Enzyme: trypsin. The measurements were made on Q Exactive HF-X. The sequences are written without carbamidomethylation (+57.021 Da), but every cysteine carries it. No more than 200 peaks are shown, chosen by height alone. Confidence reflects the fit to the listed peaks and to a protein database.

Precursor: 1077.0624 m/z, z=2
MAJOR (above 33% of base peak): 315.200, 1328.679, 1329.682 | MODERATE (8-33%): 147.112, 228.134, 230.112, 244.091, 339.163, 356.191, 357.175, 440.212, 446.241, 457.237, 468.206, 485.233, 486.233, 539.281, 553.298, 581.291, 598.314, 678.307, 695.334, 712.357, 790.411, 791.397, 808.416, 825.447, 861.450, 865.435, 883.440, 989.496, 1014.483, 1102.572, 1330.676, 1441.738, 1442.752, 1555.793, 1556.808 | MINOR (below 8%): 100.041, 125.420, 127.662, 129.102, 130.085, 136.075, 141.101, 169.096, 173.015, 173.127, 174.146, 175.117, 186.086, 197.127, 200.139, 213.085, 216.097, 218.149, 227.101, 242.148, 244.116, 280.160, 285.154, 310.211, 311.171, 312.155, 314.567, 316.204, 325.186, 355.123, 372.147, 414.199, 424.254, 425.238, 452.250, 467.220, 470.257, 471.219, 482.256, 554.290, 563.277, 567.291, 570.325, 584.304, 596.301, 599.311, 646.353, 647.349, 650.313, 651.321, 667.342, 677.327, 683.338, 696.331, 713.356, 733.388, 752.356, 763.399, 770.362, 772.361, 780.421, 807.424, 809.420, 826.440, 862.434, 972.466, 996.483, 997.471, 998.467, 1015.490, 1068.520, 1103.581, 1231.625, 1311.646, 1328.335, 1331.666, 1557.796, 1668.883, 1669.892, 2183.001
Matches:
  AGLNEINLPELQAGSSIMPAK (99%)
Mods: none
Precursor mass error: -4.4 ppm
Bonds covered: 16 of 20
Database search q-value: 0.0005
Order taken from the database: A1-L3, E10-L11, S16-I17
Annotation: y13 (1328.68) | y13 iso1 (1329.68) | y3 (315.20) | y13 iso2 (1330.68) | b5 (485.23) | y15 (1555.79) | b7-NH3 (695.33) | y4 (446.24) | y8 (790.41) | b8 (825.45) | y15 iso1 (1556.81) | int NE (244.09) | int LNE (357.18) | y9 (861.45) | int LN (228.13) | b7 (712.36) | b8-NH3 (808.42) | y1 (147.11) | b4 (356.19) | b6-NH3 (581.29) | y10 (989.50) | b5-NH3 (468.21) | b6 (598.31) | a5 (457.24) | int PELQA (539.28) | b4-NH3 (339.16) | b5 iso1 (486.23) | y3 iso1 (316.20) | b7-NH3 iso1 (696.33) | y16-NH3^2 (826.44) | a6 (570.33) | y2 (218.15) | b5-H2O (467.22) | y16 (1668.88) | b3 (242.15) | b7 iso1 (713.36) | y6 (646.35) | b8-NH3 iso1 (809.42) | int PA (169.10) | y13-NH3 (1311.65) | y12 (1231.63) | y16 iso1 (1669.89) | y7 (733.39) | y1-H2O (129.10) | b8-H2O (807.42) | int PE (227.10) | y1-NH3 (130.09) | y10-NH3 (972.47) | int GLN (285.15) | int PELQAG (596.30) | int NEIN (471.22) | y2-H2O (200.14) | int NLP (325.19) | int LNEI (470.26) | int AGS (216.10) | int PA-CO (141.10)